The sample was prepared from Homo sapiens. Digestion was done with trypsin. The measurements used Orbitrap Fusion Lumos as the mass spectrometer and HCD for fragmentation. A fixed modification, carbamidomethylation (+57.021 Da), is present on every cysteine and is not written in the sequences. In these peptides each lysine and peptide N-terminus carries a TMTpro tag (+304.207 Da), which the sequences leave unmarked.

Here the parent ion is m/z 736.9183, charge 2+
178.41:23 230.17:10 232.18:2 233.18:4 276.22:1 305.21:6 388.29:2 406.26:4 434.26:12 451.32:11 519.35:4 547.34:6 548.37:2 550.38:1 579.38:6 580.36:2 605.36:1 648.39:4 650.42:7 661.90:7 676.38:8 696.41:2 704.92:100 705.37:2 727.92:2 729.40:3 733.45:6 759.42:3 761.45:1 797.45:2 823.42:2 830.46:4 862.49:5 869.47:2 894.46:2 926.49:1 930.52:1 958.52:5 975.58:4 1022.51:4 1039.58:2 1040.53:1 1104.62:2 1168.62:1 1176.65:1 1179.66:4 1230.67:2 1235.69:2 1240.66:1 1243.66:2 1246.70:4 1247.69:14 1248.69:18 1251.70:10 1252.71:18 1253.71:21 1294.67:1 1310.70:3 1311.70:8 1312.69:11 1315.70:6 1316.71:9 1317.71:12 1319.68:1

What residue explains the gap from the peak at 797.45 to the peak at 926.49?
Observed 129.04, residue mass 129.04, matched to glutamate (E).

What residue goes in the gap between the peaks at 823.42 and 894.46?
The two peaks differ by 71.04; this matches alanine (A), residue mass 71.04.

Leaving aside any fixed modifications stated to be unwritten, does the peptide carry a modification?
Yes. On the peptide: oxidation on M4.

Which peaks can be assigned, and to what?
451.32  y1 +K
579.38  y2 +Q
650.42  y3 +A
797.45  y4 +M(+15.99)
926.49  y5 +E
1039.58  y6 +I
434.26  b1 +E
547.34  b2 +I
676.38  b3 +E
823.42  b4 +M(+15.99)
894.46  b5 +A
1022.51  b6 +Q
733.45  y4-CH4SO
862.49  y5-CH4SO
975.58  y6-CH4SO
759.42  b4-CH4SO
830.46  b5-CH4SO
958.52  b6-CH4SO
406.26  a1
519.35  a2
648.39  a3
704.92  parent-CH4SO²⁺
727.92  parent-H2O²⁺
305.21  tag ion

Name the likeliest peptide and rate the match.
EIEM(+15.99)AQK
Certainty: high
Lower-ranked matches: ELEM(+15.99)AQK (very low)